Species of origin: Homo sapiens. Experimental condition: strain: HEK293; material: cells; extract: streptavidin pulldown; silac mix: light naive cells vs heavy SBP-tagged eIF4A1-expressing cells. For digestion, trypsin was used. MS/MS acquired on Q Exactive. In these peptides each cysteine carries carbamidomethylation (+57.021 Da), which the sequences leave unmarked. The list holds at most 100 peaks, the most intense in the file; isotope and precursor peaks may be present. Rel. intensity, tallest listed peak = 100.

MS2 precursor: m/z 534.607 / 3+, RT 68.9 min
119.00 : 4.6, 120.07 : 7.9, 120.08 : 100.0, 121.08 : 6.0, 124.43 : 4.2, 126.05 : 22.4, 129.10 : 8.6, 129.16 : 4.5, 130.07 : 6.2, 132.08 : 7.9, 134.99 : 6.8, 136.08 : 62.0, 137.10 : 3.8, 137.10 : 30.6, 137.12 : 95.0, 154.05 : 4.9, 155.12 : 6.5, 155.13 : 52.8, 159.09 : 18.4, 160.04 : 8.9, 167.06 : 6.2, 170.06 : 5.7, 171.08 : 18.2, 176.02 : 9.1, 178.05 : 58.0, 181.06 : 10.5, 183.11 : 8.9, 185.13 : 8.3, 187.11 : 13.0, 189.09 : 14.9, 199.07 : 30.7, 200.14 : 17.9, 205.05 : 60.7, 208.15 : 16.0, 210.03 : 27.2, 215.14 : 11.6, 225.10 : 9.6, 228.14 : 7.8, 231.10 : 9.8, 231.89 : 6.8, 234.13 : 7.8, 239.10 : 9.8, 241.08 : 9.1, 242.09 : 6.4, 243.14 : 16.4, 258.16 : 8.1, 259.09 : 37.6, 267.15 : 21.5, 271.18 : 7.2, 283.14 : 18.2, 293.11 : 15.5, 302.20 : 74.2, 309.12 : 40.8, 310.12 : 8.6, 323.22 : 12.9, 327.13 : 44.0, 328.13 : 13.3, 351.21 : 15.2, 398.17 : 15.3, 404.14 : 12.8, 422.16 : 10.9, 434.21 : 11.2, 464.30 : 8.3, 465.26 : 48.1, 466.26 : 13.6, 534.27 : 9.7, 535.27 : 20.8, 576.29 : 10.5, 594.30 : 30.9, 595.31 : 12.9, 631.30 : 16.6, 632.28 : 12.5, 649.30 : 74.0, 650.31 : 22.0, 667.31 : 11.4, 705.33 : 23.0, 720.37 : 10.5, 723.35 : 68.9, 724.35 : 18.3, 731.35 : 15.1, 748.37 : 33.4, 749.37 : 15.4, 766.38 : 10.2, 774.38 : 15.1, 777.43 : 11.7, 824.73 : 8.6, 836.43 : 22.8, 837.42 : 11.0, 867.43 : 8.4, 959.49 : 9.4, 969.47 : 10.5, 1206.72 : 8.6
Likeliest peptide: ESQAK(+8)DVIEEYFK(+8)
Probability correct: 0.99
Other candidates: none in contention
Intensity explained: 58%; Bonds covered: 7 of 12; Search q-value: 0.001; From protein: Small ribosomal subunit protein eS12 (RPS12, P25398); Protein's organism: Homo sapiens; Precursor neutral mass: 1600.799 Da; Order not fixed by the main ion series: E1-D6
What each peak is:
| m/z | ion |
|---|---|
| 120.08 | imm F |
| 121.08 | imm F 13C |
| 136.08 | imm Y |
| 137.12 | y(1)-H2O |
| 155.13 | y(1) |
| 189.09 | a(2) |
| 199.07 | b(2)-H2O |
| 208.15 | int. AK(+8) |
| 215.14 | int. IE-CO |
| 231.10 | int. EE-CO |
| 241.08 | int. EE-H2O |
| 243.14 | int. IE |
| 259.09 | int. EE |
| 293.11 | int. EY |
| 302.20 | y(2) |
| 327.13 | b(3)-H2O |
| 328.13 | b(3)-H2O 13C |
| 351.21 | int. K(+8)DV |
| 398.17 | b(4)-H2O |
| 422.16 | int. EEY |
| 464.30 | int. K(+8)DVI |
| 465.26 | y(3) |
| 466.26 | y(3) 13C |
| 576.29 | y(4)-H2O |
| 594.30 | y(4) |
| 595.31 | y(4) 13C |
| 649.30 | b(6)-H2O |
| 650.31 | b(6)-H2O 13C |
| 667.31 | b(6) |
| 705.33 | y(5)-H2O |
| 723.35 | y(5) |
| 724.35 | y(5) 13C |
| 748.37 | b(7)-H2O |
| 766.38 | b(7) |
| 836.43 | y(6) |